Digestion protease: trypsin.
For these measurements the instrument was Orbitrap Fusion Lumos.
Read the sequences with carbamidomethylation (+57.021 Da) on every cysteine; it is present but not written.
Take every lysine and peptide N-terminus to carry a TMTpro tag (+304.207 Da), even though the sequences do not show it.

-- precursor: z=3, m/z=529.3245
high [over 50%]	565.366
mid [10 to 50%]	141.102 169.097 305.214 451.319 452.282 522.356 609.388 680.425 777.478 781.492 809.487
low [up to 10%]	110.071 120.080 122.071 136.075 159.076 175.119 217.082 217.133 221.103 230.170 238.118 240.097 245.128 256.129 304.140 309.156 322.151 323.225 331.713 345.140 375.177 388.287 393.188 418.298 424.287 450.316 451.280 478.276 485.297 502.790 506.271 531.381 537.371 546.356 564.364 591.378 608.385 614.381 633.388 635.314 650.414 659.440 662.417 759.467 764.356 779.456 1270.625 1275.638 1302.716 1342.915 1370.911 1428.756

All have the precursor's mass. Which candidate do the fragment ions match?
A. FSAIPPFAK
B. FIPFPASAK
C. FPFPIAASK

B, that is, FIPFPASAK. Matches among the b and y ions: 3 for A, 9 for B and 4 for C.

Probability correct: 99%
Peak annotations: 451.319 -> y1 | 522.356 -> y2 | 609.388 -> y3 | 680.425 -> y4 | 777.478 -> y5 | 452.282 -> b1 | 565.366 -> b2 | 662.417 -> b3 | 809.487 -> b4 | 591.378 -> y3-H2O | 331.713 -> y4-H2O²⁺ | 759.467 -> y5-H2O | 502.790 -> y7-NH3²⁺ | 424.287 -> a1 | 537.371 -> a2 | 781.492 -> a4 | 141.102 -> internal PA-CO | 159.076 -> internal AS | 169.097 -> internal PA | 217.133 -> internal PF-CO | 238.118 -> internal PAS-H2O | 245.128 -> internal PF | 256.129 -> internal PAS | 120.080 -> imm. F | 305.214 -> cleaved tag